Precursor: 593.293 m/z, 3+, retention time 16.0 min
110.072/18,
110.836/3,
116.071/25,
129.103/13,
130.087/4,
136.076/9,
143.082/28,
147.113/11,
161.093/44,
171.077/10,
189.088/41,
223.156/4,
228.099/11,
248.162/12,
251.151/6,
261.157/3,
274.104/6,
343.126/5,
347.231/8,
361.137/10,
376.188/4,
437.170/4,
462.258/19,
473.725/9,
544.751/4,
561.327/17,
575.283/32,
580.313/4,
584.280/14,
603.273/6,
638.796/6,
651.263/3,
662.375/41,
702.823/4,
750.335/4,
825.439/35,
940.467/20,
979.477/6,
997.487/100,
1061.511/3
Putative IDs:
#1 HLESLHNDMQAQLNK [very likely, 90%]
Elemental formula: C74H120N24O25S; Theoretical neutral mass: 1776.8577 Da; Share of listed intensity explained: 15%; From protein: Lipoprotein, putative (DVU_1537, Q72BU7); Species: Nitratidesulfovibrio vulgaris; Measured neutral mass: 1776.857 Da
Fragment assignments: 110.072: immonium H; 129.103: y1-H2O+; 147.113: y1+; 473.725: b8++; 603.273: b10++; 638.796: b11++; 251.151: b2+; 130.087: y1-NH3+; 702.823: b12++; 223.156: a2+; 580.313: b5+; 1061.511: y9+; 261.157: y2+

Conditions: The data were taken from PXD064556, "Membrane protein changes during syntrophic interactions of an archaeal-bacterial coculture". Species in the dataset: Nitratidesulfovibrio vulgaris str. Hildenborough and Methanococcus maripaludis S2. Conditions of this sample: material: whole cells; medium: CCMA medium, anaerobic, 37 °C; time: stationary phase. Peptides were generated by digestion with trypsin. Instrument: Orbitrap Exploris 480 (fragmentation by HCD).